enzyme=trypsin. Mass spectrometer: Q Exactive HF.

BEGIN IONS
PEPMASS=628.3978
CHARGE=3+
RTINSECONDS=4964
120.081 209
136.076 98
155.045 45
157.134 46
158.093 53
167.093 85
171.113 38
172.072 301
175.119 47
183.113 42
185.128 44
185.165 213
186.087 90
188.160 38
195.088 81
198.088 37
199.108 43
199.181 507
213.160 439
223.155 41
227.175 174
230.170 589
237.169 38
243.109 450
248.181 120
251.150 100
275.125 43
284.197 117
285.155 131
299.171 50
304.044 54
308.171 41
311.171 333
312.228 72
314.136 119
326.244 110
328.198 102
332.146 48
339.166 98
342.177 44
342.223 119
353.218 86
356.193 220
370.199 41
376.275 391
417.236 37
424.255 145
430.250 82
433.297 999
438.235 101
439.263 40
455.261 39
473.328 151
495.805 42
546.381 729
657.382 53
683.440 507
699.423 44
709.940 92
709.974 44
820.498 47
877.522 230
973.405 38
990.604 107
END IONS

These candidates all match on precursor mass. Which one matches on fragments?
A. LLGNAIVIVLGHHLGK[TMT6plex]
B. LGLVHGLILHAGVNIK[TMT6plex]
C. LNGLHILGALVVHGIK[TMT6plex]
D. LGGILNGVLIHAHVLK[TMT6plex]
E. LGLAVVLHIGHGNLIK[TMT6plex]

The answer is A.

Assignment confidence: 99%
Ion assignments: 376.28 [y1] | 433.30 [y2] | 546.38 [y3] | 683.44 [y4] | 342.22 [y4^2] | 820.50 [y5] | 877.52 [y6] | 439.26 [y6^2] | 990.60 [y7] | 495.81 [y7^2] | 227.18 [b2] | 284.20 [b3] | 199.18 [a2] | 157.13 [int(AI-28)] | 158.09 [int(NA-28)] | 167.09 [int(GH-28)] | 171.11 [int(LG)] | 172.07 [int(GN)] | 185.13 [int(AI)] | 185.17 [int(IV-28)] | 186.09 [int(NA)] | 195.09 [int(GH)] | 213.16 [int(IV)] | 223.16 [int(HL-28)] | 243.11 [int(GNA)] | 251.15 [int(HL)] | 275.13 [int(HH)] | 285.16 [int(LGN)] | 299.17 [int(NAI)] | 308.17 [int(LGH)] | 312.23 [int(VIV)] | 326.24 [int(IVI)] | 332.15 [int(GHH)] | 356.19 [int(LGNA)] | 230.17 [cleaved tag]